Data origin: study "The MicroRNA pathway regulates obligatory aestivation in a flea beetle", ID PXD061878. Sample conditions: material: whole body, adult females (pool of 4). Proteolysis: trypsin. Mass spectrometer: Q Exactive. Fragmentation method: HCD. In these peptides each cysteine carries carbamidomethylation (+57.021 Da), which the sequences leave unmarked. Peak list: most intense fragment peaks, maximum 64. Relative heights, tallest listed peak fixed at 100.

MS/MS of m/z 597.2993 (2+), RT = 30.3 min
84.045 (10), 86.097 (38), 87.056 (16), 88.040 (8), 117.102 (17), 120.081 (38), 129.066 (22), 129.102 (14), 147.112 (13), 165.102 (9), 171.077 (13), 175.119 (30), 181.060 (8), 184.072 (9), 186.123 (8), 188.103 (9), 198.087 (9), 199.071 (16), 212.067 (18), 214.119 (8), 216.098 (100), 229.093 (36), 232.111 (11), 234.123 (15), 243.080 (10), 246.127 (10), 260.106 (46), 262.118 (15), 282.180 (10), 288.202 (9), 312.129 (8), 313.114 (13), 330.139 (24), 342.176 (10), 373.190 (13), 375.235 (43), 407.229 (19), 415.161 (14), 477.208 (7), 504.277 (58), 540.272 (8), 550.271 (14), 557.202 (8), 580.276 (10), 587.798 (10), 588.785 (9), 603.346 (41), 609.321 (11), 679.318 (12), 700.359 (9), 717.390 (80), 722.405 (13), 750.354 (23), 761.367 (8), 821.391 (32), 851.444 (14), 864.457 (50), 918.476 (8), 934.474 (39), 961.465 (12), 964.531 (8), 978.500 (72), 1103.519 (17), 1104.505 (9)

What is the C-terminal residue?
R = arginine.

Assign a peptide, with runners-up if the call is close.
1) TNNFNVESLR (0.99)

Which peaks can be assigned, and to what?
E-H2O immonium at 84.05 | L/I immonium at 86.10 | N immonium at 87.06 | F immonium at 120.08 | y1 at 175.12 | NV-CO internal at 186.12 | a2 at 188.10 | b2-H2O at 198.09 | b2-NH3 at 199.07 | NV internal at 214.12 | b2 at 216.10 | NN internal at 229.09 | NF-CO internal at 234.12 | NF internal at 262.12 | y2 at 288.20 | b3-H2O at 312.13 | b3-NH3 at 313.11 | b3 at 330.14 | y3 at 375.24 | b4 at 477.21 | y4 at 504.28 | precursor-NH3 2+ at 588.79 | y5 at 603.35 | y6-NH3 at 700.36 | y6 at 717.39 | y7 at 864.46 | y8-NH3 at 961.47 | y8 at 978.50